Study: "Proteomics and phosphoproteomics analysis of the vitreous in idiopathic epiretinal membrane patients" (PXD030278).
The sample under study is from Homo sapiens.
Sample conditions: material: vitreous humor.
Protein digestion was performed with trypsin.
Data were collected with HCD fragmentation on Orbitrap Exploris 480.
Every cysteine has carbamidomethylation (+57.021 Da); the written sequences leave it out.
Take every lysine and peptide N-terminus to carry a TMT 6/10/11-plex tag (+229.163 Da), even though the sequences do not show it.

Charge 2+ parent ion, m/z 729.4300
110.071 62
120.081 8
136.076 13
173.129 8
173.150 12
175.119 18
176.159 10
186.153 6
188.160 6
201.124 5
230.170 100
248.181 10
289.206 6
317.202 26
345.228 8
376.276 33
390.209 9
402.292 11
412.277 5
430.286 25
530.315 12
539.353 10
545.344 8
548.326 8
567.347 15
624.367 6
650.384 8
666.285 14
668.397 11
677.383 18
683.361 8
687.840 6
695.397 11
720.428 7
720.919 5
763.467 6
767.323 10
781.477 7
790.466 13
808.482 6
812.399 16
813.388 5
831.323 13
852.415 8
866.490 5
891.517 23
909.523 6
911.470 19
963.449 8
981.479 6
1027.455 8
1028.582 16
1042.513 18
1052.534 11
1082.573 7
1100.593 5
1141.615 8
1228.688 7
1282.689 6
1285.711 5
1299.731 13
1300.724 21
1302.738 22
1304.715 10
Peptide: SLHTLFGD(-h2o)K
How sure: 0.85
Other contenders: none of these (prob. 0.15)
Modified residues: dehydration on D8
Elemental formula: C62[13C]8H110N14[15N]2O17
Calculated mass: 1456.8444 Da
Precursor error: +0.7 ppm
Bond coverage: 7 of 8
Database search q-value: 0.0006
Source protein: Albumin (ALB, P02768)
Residues the ladder does not order: G7-D8
Annotated peaks: 110.07 [H immonium], 120.08 [F immonium], 230.17 [whole tag], 289.21 [a1+], 317.20 [b1+], 376.28 [y1+], 402.29 [a2+], 412.28 [b2-H2O+], 430.29 [b2+], 530.32 [y3+], 539.35 [a3+], 567.35 [b3+], 650.38 [b4-H2O+], 668.40 [b4+], 677.38 [y4+], 720.43 [prec-H2O++], 720.92 [prec-NH3++], 763.47 [b5-H2O+], 781.48 [b5+], 790.47 [y5+], 891.52 [y6+], 1028.58 [y7+], 1082.57 [b8+]